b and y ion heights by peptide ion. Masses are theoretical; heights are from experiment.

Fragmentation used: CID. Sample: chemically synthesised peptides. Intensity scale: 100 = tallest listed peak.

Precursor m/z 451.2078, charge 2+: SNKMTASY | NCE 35
182.081 85 y1+
202.082 23 b2+
269.113 81 y2+
330.177 11 b3+
340.150 29 y3+
350.670 13 y6++
360.671 11 b7++
407.692 3 y7++
441.198 16 y4+
461.218 16 b4+
562.265 42 b5+
572.238 24 y5+
633.302 74 b6+
700.333 60 y6+
720.334 100 b7+
814.376 3 y7+

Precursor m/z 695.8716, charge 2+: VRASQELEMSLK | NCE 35
256.177 4 b2+
260.197 11 y2+
327.214 3 b3+
336.177 3 b6++
347.229 21 y3+
392.719 8 b7++
414.246 3 b4+
425.223 2 y7++
457.241 6 b8++
478.269 46 y4+
522.761 5 b9++
542.305 8 b5+
566.277 12 b10++
568.287 2 y10++
607.312 16 y5+
622.819 4 b11++
646.337 5 y11++
671.347 34 b6+
720.396 18 y6+
784.431 34 b7+
849.439 6 y7+
913.474 100 b8+
977.497 2 y8+
1044.514 41 b9+
1064.529 6 y9+
1131.546 47 b10+
1135.566 22 y10+
1244.630 67 b11+

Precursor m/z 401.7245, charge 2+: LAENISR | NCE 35
175.119 4 y1+
185.128 40 b2+
262.151 27 y2+
309.664 5 y5++
314.171 8 b3+
345.182 3 y6++
375.235 9 y3+
428.214 4 b4+
489.278 26 y4+
541.298 7 b5+
618.321 100 y5+
628.330 1 b6+
689.358 19 y6+

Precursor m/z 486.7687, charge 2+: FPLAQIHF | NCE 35
166.086 1 y1+
245.128 13 b2+
303.145 7 y2+
358.213 6 b3+
364.708 6 y6++
404.229 36 b7++
413.235 100 y7++
416.229 5 y3+
429.250 6 b4+
544.288 7 y4+
557.308 2 b5+
615.325 25 y5+
670.392 7 b6+
728.409 39 y6+
807.451 4 b7+
825.462 7 y7+

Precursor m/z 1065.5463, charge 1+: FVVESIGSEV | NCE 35
346.213 3 b3+
391.182 3 y4+
475.255 10 b4+
504.266 16 y5+
562.287 9 b5+
591.298 28 y6+
675.371 28 b6+
720.341 20 y7+
732.393 17 b7+
819.425 33 b8+
948.467 100 b9+

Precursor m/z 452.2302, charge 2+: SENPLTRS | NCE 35
217.082 57 b2+
262.151 10 y2+
287.171 2 y5++
331.125 21 b3+
344.193 58 y6++
363.199 13 y3+
399.709 100 b7++
408.714 3 y7++
428.178 3 b4+
476.283 7 y4+
541.262 5 b5+
573.336 97 y5+
642.309 7 b6+
687.378 91 y6+
798.410 6 b7+

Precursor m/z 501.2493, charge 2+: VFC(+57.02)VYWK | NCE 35
247.144 22 b2+
333.192 7 y2+
378.181 4 y5++
407.175 12 b3+
451.715 9 y6++
496.255 5 y3+
595.324 14 y4+
669.307 3 b5+
755.354 100 y5+
855.386 5 b6+
902.423 11 y6+

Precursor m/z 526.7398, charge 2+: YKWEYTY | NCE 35
182.081 56 y1+
283.129 22 y2+
292.166 28 b2+
436.203 39 b6++
446.192 33 y3+
478.245 6 b3+
607.287 39 b4+
761.314 33 y5+
770.351 33 b5+
871.398 100 b6+
889.409 11 y6+